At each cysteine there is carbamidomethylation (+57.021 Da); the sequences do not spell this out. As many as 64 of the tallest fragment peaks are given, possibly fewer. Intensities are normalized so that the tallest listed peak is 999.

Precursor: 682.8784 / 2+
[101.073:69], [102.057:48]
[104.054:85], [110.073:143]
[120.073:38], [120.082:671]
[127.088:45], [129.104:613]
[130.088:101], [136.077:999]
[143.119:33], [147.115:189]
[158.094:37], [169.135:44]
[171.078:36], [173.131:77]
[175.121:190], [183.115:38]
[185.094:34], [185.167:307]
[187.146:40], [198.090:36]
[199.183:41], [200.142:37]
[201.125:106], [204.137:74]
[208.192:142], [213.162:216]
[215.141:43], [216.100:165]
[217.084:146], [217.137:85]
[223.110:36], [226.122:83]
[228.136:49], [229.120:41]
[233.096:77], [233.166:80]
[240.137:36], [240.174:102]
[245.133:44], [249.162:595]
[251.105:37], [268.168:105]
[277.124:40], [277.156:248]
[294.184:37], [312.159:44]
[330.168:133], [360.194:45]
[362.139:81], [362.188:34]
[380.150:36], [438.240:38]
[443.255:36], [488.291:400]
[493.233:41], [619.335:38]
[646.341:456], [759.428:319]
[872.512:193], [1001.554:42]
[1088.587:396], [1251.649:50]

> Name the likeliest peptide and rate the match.
YLTDILN(deam)VKER
How sure: 99%

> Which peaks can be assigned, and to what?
[(102.057, "imm(E)"), (136.077, "imm(Y)"), (158.094, "y1-NH3"), (175.121, "y1"), (249.162, "a2"), (277.156, "b2"), (312.159, "internal LTD-H2O"), (330.168, "internal LTD"), (360.194, "b3-H2O"), (493.233, "b4"), (646.341, "y5"), (759.428, "y6"), (872.512, "y7"), (1088.587, "y9")]

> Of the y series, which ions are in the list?
y1, y5, y6, y7 and y9.

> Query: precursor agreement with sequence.
Theoretical m/z 682.8746; mass error +5.5 ppm.

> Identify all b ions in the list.
b2 and b4.